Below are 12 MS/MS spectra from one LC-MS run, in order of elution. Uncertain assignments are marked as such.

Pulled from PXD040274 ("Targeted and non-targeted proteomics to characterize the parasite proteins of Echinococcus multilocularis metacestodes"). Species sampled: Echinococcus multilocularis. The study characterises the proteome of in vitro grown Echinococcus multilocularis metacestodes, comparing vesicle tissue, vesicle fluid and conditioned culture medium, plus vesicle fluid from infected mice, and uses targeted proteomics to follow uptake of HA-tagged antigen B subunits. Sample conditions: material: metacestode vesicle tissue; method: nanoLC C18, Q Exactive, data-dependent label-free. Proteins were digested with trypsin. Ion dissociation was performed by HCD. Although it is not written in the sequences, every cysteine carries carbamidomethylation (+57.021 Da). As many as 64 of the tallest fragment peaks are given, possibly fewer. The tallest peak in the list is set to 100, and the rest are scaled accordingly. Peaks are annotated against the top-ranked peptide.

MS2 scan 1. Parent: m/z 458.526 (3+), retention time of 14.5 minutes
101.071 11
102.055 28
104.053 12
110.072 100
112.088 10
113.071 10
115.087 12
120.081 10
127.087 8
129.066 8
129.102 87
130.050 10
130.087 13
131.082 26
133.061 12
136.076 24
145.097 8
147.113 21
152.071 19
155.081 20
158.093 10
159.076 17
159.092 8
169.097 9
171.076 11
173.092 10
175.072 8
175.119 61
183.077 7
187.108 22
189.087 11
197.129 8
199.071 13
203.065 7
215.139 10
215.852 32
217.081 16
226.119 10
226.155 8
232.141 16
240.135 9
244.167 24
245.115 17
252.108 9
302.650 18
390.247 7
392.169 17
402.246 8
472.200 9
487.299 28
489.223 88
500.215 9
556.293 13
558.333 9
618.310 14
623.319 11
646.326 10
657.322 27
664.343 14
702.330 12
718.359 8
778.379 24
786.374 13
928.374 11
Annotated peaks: no ion series assigned
Interpretation: none found

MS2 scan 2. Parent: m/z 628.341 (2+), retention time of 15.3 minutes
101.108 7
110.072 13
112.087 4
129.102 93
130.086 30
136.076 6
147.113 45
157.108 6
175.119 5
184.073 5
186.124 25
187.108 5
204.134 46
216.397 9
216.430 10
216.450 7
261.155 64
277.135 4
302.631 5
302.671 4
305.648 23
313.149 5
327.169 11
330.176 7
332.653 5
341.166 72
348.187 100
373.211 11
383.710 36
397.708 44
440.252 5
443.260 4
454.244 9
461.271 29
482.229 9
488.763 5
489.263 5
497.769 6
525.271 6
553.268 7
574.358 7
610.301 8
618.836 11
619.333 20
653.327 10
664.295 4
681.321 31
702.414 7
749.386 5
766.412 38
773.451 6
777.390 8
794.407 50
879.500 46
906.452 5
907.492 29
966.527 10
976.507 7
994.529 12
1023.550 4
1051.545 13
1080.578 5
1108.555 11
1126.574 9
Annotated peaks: 147.113: y1 +K; 204.134: y2 +G; 261.155: y3 +G; 348.187: y4 +S; 461.271: y5 +I; 574.358: y6 +I; 702.414: y8 +GA; 773.451: y9 +A; 482.229: b4; 553.268: b5 +A; 305.648: b6^2 +G; 681.321: b7 +A; 341.166: b7^2; 794.407: b8 +I; 397.708: b8^2; 907.492: b9 +I; 994.529: b10 +S; 497.769: b10^2; 1051.545: b11 +G; 129.102: y1-H2O; 130.086: y1-NH3; 186.124: y2-H2O; 187.108: y2-NH3; 330.176: y4-H2O; 443.260: y5-H2O; 664.295: b7-NH3; 332.653: b7-NH3^2; 976.507: b10-H2O; 488.763: b10-H2O^2; 525.271: a5; 653.327: a7; 766.412: a8; 879.500: a9; 966.527: a10; 1023.550: a11; 618.836: p-H2O^2; 619.333: p-NH3^2; 101.108: K immonium; 110.072: H immonium; 112.087: R-NH3 immonium; 489.263: b10-H2O^2 M+1
Interpretation: RMGHAGAIISGGK via the M+1 peak (0.90)
Calculated mass: 1253.6663 Da

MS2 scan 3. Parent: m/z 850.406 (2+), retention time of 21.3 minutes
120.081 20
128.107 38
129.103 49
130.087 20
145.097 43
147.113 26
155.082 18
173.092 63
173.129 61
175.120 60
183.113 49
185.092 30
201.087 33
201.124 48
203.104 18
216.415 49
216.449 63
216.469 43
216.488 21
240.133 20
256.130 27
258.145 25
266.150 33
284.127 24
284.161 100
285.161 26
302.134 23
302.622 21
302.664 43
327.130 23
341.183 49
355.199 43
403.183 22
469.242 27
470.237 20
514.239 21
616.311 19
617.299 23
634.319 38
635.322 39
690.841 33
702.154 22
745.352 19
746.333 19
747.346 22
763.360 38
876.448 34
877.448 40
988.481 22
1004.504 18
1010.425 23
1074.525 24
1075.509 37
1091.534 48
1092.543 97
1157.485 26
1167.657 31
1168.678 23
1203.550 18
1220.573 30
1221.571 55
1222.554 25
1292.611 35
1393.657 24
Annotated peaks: 147.113: y1 +K; 1091.534: y9; 1292.611: y11 +NS; 1092.543: b9; 1221.571: b10 +E; 129.103: y1-H2O; 130.087: y1-NH3; 258.145: y2-NH3; 1074.525: b9-H2O; 1075.509: b9-NH3; 1203.550: b10-H2O
Interpretation: NRHNSLIPCEM[Oxidation]GQK (0.25); else something unlisted (0.75)

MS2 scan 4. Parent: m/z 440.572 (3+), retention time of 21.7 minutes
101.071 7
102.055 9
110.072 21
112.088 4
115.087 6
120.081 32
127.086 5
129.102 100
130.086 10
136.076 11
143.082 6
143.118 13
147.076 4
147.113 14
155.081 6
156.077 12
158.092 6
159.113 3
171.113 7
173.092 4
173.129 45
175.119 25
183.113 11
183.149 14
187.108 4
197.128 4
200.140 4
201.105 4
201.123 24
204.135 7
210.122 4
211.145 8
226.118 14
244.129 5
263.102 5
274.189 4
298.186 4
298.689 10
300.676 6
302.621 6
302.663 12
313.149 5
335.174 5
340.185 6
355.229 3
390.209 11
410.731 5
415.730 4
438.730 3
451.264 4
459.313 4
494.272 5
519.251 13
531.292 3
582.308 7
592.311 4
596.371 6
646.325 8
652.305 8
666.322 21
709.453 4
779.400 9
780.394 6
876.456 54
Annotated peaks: 175.119: y1 +R; 390.209: y3 +TN; 519.251: y4 +E; 666.322: y5 +F; 779.400: y6 +I; 876.456: y7 +P; 438.730: y7^2; 187.108: b2 +VS; 158.092: y1-NH3; 494.272: y8-NH3^2; 159.113: a2; 102.055: E immonium; 112.088: R-NH3 immonium; 120.081: F immonium
Interpretation: VSEKPIFETNR (0.85); else ISDKPIFETNR (0.05)
Calculated mass: 1318.6881 Da

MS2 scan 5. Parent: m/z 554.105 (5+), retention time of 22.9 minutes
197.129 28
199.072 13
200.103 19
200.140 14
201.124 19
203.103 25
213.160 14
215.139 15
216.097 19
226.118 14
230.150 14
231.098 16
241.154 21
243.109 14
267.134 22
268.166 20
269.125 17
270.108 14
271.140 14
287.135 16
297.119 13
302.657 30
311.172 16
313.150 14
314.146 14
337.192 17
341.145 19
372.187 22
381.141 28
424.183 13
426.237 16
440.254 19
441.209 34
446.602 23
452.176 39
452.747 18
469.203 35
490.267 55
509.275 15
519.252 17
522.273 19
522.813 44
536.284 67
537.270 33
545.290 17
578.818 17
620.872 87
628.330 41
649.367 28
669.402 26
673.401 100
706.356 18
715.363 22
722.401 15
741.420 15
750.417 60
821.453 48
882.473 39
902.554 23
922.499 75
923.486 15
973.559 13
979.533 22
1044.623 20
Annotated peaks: no ion series assigned
Interpretation: unidentified

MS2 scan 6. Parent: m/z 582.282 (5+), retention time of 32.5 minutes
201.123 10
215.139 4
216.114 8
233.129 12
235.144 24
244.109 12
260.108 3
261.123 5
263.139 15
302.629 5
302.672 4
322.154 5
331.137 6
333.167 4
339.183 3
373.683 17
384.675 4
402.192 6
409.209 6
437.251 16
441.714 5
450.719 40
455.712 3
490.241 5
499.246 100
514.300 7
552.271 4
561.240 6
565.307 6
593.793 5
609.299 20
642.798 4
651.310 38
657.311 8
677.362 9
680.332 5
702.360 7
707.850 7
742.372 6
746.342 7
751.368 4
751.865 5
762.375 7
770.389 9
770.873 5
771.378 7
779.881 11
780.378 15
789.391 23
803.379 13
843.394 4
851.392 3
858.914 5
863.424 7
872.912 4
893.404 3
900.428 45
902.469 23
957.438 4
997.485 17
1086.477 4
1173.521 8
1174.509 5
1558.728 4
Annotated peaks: no ion series assigned
Interpretation: no peptide assigned

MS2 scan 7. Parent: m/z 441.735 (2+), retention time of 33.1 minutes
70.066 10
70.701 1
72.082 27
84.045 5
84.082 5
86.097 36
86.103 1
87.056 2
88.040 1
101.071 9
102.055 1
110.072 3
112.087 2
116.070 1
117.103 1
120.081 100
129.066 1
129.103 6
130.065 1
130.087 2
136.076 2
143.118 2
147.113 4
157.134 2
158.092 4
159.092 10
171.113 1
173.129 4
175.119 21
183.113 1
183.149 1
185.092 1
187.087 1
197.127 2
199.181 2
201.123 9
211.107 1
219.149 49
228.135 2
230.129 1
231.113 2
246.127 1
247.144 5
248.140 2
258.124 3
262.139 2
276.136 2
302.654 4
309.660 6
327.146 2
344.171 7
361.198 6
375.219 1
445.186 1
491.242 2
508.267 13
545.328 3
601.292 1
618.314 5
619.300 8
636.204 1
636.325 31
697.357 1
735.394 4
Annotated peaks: no ion series assigned
Interpretation: unassigned

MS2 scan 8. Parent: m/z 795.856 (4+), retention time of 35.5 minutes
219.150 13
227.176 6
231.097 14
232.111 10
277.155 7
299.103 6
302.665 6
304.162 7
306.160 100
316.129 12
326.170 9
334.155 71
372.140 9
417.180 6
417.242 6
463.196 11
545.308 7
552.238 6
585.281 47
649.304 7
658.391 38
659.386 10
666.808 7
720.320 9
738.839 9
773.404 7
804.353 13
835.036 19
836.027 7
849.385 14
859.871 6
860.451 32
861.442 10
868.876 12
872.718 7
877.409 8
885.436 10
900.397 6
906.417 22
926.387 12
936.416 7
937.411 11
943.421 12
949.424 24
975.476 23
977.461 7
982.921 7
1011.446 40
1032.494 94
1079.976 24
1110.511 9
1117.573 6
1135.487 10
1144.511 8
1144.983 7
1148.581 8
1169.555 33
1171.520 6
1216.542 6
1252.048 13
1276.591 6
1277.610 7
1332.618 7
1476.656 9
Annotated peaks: no ion series assigned
Interpretation: unassigned
Seems to contain ions of: FWETISQEHGIDEMGSYHGDSDLQLER, charge 4, m/z 795.61; its peaks: 304.162: y2; 334.155: b2; 463.196: b3; 545.308: y4; 658.391: y5; 860.451: y7; 975.476: y8; 1032.494: y9; 1169.555: y10; 1332.618: y11

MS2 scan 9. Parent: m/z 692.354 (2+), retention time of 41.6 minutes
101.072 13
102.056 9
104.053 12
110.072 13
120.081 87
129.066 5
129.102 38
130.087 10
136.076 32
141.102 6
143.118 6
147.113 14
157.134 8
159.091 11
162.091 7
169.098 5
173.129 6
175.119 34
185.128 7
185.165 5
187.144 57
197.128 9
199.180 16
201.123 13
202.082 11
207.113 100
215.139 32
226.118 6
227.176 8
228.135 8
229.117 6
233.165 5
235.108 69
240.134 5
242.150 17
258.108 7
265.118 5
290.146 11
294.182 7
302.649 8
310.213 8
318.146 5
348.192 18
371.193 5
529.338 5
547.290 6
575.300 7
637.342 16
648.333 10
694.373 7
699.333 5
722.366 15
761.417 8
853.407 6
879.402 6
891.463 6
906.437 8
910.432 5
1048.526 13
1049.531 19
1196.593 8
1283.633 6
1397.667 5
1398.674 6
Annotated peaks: no ion series assigned
Interpretation: unknown

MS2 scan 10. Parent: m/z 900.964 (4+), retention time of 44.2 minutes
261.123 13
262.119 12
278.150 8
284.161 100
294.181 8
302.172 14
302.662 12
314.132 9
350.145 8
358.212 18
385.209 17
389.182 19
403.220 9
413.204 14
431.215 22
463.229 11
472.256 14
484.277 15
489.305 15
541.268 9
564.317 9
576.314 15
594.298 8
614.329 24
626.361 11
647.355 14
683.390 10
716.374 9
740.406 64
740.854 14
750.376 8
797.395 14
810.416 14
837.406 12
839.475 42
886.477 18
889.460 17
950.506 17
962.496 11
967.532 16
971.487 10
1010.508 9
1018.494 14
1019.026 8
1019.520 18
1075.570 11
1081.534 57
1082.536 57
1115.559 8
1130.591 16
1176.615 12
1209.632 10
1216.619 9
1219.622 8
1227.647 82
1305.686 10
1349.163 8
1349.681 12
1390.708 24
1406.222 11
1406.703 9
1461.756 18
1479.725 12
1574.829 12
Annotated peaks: no ion series assigned
Interpretation: no confident match

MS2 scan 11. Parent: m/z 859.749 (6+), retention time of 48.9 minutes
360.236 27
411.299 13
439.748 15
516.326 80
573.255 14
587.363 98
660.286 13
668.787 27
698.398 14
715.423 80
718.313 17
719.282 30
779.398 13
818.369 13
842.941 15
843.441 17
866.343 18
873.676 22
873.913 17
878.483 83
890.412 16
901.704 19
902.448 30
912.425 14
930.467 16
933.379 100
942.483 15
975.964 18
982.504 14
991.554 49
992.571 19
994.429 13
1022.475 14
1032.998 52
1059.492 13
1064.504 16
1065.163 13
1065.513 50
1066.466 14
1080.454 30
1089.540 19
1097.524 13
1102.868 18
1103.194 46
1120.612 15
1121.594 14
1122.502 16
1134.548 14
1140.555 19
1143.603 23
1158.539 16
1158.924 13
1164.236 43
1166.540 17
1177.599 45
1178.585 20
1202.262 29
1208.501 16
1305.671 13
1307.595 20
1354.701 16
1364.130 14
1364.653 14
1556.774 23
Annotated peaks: no ion series assigned
Interpretation: not identified

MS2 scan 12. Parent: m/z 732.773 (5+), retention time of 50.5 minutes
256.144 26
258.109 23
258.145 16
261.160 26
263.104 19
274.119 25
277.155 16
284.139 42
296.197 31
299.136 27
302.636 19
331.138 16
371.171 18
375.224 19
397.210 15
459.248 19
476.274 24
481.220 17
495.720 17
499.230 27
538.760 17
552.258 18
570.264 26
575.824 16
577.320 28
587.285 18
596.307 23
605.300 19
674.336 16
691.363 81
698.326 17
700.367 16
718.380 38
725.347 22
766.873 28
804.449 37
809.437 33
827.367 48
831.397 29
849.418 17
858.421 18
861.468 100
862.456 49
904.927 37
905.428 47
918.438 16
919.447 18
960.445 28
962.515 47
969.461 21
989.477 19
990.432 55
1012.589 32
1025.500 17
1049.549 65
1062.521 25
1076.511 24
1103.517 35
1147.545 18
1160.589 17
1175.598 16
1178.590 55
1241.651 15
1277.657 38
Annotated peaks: no ion series assigned
Interpretation: unknown